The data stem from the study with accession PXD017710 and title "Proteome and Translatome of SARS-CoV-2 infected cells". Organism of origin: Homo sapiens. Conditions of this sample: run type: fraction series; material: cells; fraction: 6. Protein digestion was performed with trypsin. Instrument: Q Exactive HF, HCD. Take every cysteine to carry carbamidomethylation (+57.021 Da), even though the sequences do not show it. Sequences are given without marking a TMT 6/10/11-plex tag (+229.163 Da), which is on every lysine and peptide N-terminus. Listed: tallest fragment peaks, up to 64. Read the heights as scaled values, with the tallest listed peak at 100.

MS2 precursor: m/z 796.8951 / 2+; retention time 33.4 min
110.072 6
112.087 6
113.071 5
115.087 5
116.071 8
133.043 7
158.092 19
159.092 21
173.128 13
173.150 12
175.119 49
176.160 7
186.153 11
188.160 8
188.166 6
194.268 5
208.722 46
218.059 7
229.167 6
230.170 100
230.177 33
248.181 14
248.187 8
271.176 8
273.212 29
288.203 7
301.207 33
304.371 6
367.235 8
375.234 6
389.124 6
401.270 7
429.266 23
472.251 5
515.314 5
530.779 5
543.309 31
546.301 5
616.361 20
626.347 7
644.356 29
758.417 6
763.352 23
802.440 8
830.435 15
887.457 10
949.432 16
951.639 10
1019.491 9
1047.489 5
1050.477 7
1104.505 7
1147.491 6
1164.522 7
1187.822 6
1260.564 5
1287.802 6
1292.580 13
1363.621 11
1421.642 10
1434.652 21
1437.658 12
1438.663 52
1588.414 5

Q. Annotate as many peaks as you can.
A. y1+ = 175.119, y2+ = 288.203, y3+ = 375.234, y5+ = 546.301, y7+ = 763.352, y8+ = 949.432, y9+ = 1050.477, y10+ = 1164.522, y11+ = 1292.580, b1+ = 301.207, b2+ = 429.266, b3+ = 543.309, b4+ = 644.356, b5+ = 830.435, b6+ = 887.457, b7+ = 1047.489, b8+ = 1104.505, y1-NH3+ = 158.092, y2-NH3+ = 271.176, y4-NH3+ = 472.251, y10-NH3+ = 1147.491, b4-H2O+ = 626.347, a1+ = 273.212, a2+ = 401.270, a3+ = 515.314, a4+ = 616.361, a5+ = 802.440, a7+ = 1019.491, internal GC = 218.059, internal GCGN = 389.124, Imm-R-NH3 = 112.087, Imm-C(cam) = 133.043, Imm-W = 159.092, whole tag = 230.170

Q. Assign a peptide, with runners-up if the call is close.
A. AQNTWGCGNSLR
Match probability: 0.99
Next best: none in contention

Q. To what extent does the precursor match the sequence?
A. Taking 796.8937 as the calculated m/z, the error equals +1.8 ppm.